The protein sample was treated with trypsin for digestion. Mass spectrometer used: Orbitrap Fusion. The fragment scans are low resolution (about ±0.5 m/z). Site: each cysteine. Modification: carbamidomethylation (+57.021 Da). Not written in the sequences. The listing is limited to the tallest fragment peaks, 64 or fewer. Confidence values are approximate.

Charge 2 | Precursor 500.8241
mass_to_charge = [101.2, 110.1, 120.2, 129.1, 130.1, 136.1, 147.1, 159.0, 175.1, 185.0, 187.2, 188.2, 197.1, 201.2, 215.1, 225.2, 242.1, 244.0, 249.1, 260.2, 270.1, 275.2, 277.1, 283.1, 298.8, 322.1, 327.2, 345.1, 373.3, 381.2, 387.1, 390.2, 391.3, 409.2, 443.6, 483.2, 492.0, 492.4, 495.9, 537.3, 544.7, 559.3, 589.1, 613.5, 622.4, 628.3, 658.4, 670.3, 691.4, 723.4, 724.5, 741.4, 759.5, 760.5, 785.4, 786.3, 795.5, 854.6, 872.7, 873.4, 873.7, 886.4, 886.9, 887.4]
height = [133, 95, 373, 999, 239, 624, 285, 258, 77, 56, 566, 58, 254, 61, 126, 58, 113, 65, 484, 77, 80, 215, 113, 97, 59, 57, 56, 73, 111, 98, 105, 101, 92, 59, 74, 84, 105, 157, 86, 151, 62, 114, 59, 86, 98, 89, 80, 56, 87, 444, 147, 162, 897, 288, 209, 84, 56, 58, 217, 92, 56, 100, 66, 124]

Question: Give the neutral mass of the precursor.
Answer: Taking the proton mass 1.00728 off the m/z and then multiplying by 2 gives 999.634 Da.

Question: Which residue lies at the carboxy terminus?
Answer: Lysine [K].

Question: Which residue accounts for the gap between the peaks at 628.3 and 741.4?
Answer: Taking the difference yields 113.1, in agreement with leucine or isoleucine (L/I), residue mass 113.1.

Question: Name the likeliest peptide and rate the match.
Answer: KITVADIIK (almost certain, 99%)

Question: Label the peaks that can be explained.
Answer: 101.2 [a_1] | 129.1 [y_1-18] | 147.1 [y_1] | 225.2 [b_2-17] | 242.1 [b_2] | 260.2 [y_2] | 373.3 [y_3] | 492.0 [parent-18^2+] | 559.3 [y_5] | 628.3 [b_6] | 658.4 [y_6] | 723.4 [b_7-18] | 724.5 [b_7-18 isotope] | 741.4 [b_7] | 759.5 [y_7] | 760.5 [y_7 isotope]

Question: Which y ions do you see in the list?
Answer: y1, y2, y3, y5, y6 and y7.

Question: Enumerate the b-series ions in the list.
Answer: b2, b6 and b7.

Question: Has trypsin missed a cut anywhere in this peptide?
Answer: 1 found, after K1.